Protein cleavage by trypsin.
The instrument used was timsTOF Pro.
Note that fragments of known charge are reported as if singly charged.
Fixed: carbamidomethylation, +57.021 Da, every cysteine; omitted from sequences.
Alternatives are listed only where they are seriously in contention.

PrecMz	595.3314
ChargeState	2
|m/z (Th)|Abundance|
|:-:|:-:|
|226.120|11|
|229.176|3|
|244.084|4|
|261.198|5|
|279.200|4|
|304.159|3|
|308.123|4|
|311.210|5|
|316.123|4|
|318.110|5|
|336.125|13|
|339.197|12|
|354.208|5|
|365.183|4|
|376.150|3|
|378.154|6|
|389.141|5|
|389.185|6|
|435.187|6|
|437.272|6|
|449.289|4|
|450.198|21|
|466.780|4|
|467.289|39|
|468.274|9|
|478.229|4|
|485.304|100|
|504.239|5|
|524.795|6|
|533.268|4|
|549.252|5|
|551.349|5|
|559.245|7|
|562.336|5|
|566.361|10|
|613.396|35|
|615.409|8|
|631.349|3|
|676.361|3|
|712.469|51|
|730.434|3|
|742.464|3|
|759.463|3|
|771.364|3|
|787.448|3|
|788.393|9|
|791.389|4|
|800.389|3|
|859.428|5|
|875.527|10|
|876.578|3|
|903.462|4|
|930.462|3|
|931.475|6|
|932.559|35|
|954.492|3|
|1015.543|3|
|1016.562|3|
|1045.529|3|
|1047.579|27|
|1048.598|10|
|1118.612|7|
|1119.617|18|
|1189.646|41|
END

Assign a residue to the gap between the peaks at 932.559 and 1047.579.
Taking the difference yields 115.020, in agreement with aspartate (D), residue mass 115.027.

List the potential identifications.
AADGYVKPQIK (confidence 99%)

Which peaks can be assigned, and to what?
* 354.208 = KPQ internal
* 435.187 = DGYV internal
* 466.780 = y8(2+)
* 468.274 = y4-NH3
* 485.304 = y4
* 559.245 = b6-H2O
* 613.396 = y5
* 712.469 = y6
* 875.527 = y7
* 930.462 = b9
* 932.559 = y8
* 1047.579 = y9
* 1118.612 = y10
* 1189.646 = p